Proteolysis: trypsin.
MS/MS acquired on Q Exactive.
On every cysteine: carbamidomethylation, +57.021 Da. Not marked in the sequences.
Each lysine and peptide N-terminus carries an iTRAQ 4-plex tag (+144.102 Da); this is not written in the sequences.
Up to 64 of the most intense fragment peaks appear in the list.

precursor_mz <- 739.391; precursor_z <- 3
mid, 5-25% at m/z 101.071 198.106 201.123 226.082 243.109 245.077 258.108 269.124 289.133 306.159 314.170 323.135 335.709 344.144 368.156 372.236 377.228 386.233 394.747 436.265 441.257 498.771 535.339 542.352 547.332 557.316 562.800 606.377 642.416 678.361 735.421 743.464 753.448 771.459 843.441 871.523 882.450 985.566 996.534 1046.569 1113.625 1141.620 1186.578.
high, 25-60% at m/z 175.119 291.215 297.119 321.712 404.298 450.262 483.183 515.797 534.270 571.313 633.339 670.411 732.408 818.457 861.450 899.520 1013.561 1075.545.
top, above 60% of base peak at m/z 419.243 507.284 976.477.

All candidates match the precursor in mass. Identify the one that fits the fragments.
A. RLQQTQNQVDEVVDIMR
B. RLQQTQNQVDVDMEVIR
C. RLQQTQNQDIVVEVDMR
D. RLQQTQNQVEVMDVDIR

The peptide is RLQQTQNQVDEVVDIMR (A). Series b and y, matched ions: 21 for A, 16 for B, 14 for C and 14 for D.

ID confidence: very strong, 99%
Assigned peaks:
| m/z | ion |
|---|---|
| 101.071 | Imm-Q |
| 175.119 | y1 |
| 243.109 | int QN |
| 245.077 | int DE |
| 289.133 | y2-NH3 |
| 306.159 | y2 |
| 314.170 | int VVD |
| 335.709 | b4++ |
| 344.144 | int VDE |
| 377.228 | b5-H2O++ |
| 386.233 | b5++ |
| 419.243 | y3 |
| 441.257 | b6-H2O++ |
| 450.262 | b6++ |
| 498.771 | b7-NH3++ |
| 507.284 | b7++ |
| 534.270 | y4 |
| 542.352 | b3 |
| 562.800 | b8-NH3++ |
| 571.313 | b8++ |
| 633.339 | y5 |
| 642.416 | a4 |
| 670.411 | b4 |
| 678.361 | b10++ |
| 732.408 | y6 |
| 743.464 | a5 |
| 753.448 | b5-H2O |
| 771.459 | b5 |
| 843.441 | y7-H2O |
| 861.450 | y7 |
| 871.523 | a6 |
| 899.520 | b6 |
| 976.477 | y8 |
| 985.566 | a7 |
| 996.534 | b7-NH3 |
| 1013.561 | b7 |
| 1075.545 | y9 |
| 1113.625 | a8 |
| 1141.620 | b8 |
| 1186.578 | y10-NH3 |